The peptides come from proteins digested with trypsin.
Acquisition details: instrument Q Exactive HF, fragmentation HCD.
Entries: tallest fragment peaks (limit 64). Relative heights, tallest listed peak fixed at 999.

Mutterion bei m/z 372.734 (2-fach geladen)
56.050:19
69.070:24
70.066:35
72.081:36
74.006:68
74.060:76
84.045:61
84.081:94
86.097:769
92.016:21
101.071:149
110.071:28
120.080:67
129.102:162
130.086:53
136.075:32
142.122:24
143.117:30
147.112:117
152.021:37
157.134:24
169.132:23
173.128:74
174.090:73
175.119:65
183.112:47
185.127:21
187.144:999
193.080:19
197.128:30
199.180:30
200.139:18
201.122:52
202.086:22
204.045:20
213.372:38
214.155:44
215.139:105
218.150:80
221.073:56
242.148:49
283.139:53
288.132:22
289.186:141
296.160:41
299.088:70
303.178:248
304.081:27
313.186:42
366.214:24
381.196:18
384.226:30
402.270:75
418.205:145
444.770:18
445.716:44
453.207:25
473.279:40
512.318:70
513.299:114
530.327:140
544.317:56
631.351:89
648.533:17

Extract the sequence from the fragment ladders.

Given a precursor m/z of 372.734 and a charge of 2+, the neutral mass equals 743.453 Da.

y ions: C-terminus first, starting mass water plus a proton (19.018):
y1 147.112: +128.094 = K
y2 218.150: +71.038 = A
y3 289.186: +71.036 = A
y4 402.270: +113.084 = L/I
y5 530.327: +128.057 = Q
Taking the last y ion from MH+ leaves 214.13 = possibly L/I + T

What the steps support is <214.13>QLAAK; they leave the rest open. Mass does not tell L from I, so L stands for either.

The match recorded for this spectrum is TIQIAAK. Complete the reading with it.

Gap 214.13 -> TI (214.132)
Its calculated mass is 743.454 Da, and the precursor gives 743.453.

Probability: 99%
Identified fragments:
147.11 y1 +K
218.15 y2 +A
289.19 y3 +A
402.27 y4 +I
530.33 y5 +Q
215.14 b2 +TI
129.10 y1-H2O
130.09 y1-NH3
200.14 y2-H2O
201.12 y2-NH3
513.30 y5-NH3
197.13 b2-H2O
74.06 a1
187.14 a2
157.13 internal-IA-CO
185.13 internal-IA
214.16 internal-IQ-CO
242.15 internal-IQ
313.19 internal-QIA
384.23 internal-QIAA
84.05 Q-NH3 immonium
84.08 K-NH3 immonium
86.10 L/I immonium
101.07 Q immonium